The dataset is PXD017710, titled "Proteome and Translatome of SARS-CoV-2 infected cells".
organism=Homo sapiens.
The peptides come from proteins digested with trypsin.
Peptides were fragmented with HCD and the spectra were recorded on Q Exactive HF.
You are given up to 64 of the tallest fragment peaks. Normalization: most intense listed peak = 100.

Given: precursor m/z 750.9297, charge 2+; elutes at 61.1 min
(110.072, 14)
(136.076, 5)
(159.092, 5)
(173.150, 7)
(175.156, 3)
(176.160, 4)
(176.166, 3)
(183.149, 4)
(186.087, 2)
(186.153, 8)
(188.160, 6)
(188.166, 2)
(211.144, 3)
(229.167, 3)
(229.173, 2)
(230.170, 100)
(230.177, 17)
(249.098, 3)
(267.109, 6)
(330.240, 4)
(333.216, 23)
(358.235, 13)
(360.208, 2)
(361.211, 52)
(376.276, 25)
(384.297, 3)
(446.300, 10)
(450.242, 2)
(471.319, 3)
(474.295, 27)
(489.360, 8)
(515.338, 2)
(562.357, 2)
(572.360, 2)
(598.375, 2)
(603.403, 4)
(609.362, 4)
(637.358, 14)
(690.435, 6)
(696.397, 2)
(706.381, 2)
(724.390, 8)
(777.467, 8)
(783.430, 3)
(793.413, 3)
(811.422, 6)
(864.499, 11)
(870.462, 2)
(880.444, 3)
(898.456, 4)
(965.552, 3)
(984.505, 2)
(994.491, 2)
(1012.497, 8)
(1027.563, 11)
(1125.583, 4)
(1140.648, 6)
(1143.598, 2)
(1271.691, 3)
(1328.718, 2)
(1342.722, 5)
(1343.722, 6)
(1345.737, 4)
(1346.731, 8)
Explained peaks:
  376.276 y1
  489.360 y2
  603.403 y3
  690.435 y4
  777.467 y5
  864.499 y6
  1027.563 y7
  1140.648 y8
  361.211 b1
  474.295 b2
  637.358 b3
  724.390 b4
  811.422 b5
  898.456 b6
  1012.497 b7
  1125.583 b8
  706.381 b4-H2O
  793.413 b5-H2O
  880.444 b6-H2O
  994.491 b7-H2O
  333.216 a1
  446.300 a2
  609.362 a3
  696.397 a4
  783.430 a5
  870.462 a6
  984.505 a7
  136.076 imm. Y
  230.170 tag ion
Candidate: [TMT6plex]-MIYSSSNLK[TMT6plex]
How sure: 0.99
PTMs: a TMT 6/10/11-plex tag on the N-terminus and a TMT 6/10/11-plex tag on K9 | Elemental formula: C61[13C]8H115N13[15N]2O19S | Share of listed intensity explained: 70% | Protein match: RNA-binding protein 27 (RBM27, Q9P2N5) | Taxon: Homo sapiens